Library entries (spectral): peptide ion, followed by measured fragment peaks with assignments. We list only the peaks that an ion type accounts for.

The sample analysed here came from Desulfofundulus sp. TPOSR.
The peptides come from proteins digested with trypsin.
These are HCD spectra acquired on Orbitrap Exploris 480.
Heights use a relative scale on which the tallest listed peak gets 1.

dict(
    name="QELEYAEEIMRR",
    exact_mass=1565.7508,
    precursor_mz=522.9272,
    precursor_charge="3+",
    peak_list=[(102.06,0.09,"immonium E"),(136.08,0.08,"immonium Y"),(175.12,0.12,"y1"),(230.12,0.08,"a2"),(240.10,0.10,"b2-H2O"),(352.70,0.09,"y5++"),(452.74,0.38,"y7++"),(516.92,1.00,"parent-H2O+++"),(534.27,0.81,"y8++"),(589.79,0.21,"y9-H2O++"),(598.79,0.59,"y9++"),(655.33,0.62,"y10++"),(719.86,0.12,"y11++")]
)
Match confidence: 99%

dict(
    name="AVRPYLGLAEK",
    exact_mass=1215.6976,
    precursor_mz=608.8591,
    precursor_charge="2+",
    peak_list=[(102.06,0.26,"immonium E"),(129.10,1.00,"y1-H2O"),(130.09,0.45,"y1-NH3"),(136.08,0.55,"immonium Y"),(147.11,0.82,"y1"),(258.15,0.45,"y2-H2O"),(276.16,0.37,"y2"),(327.22,0.22,"b3"),(347.19,0.35,"y3"),(600.34,0.44,"parent-NH3++"),(757.44,0.82,"b7"),(842.53,0.41,"a8"),(870.52,0.78,"b8"),(913.57,0.42,"a9"),(941.56,0.91,"b9"),(1042.61,0.40,"a10"),(1070.61,0.97,"b10")]
)
Match confidence: 99%

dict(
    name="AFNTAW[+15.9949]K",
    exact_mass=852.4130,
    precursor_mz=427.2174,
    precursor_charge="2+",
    peak_list=[(120.08,1.00,"immonium F"),(129.10,0.30,"y1-H2O"),(130.09,0.11,"y1-NH3"),(147.11,0.22,"y1"),(191.12,0.90,"a2"),(216.10,0.11,"int NT"),(219.11,0.17,"b2"),(287.13,0.07,"int NTA"),(331.18,0.08,"y2-H2O"),(349.19,0.30,"y2"),(383.19,0.05,"y6-NH3++"),(420.23,0.17,"y3"),(489.21,0.05,"int NTAW[+15.9949]"),(521.27,0.23,"y4"),(617.30,0.08,"y5-H2O"),(618.29,0.23,"y5-NH3"),(635.32,0.76,"y5"),(765.36,0.05,"y6-NH3"),(782.39,0.15,"y6")]
)
Match confidence: 90%